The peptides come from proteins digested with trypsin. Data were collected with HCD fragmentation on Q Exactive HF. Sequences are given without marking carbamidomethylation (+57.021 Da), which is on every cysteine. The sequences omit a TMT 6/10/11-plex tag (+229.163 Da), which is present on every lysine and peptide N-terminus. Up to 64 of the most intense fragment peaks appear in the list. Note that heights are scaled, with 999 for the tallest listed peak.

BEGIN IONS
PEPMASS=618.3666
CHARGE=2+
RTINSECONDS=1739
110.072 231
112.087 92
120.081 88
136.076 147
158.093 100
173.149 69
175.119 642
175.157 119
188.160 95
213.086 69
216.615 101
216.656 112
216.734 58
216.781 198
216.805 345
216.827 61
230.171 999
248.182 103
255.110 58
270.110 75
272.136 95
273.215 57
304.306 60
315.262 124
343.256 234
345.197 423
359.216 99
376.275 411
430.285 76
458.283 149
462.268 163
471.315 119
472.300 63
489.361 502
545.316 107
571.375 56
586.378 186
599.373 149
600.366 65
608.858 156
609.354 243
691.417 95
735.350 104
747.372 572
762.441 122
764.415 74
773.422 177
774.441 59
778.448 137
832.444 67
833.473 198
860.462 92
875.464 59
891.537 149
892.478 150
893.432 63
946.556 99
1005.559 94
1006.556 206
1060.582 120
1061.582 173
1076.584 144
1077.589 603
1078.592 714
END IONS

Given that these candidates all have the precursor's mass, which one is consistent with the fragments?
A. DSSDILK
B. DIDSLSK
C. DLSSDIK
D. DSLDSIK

C
b and y ions matched: 6 for A, 7 for B, 10 for C and 8 for D.

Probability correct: 98%
Annotation: {"y1": 376.275, "y2": 489.361, "y4": 691.417, "y5": 778.448, "y6": 891.537, "b1": 345.197, "b2": 458.283, "b3": 545.316, "b5": 747.372, "b6": 860.462, "y3-H2O": 586.378, "a2": 430.285, "prec-H2O²⁺": 609.354, "intact tag": 230.171}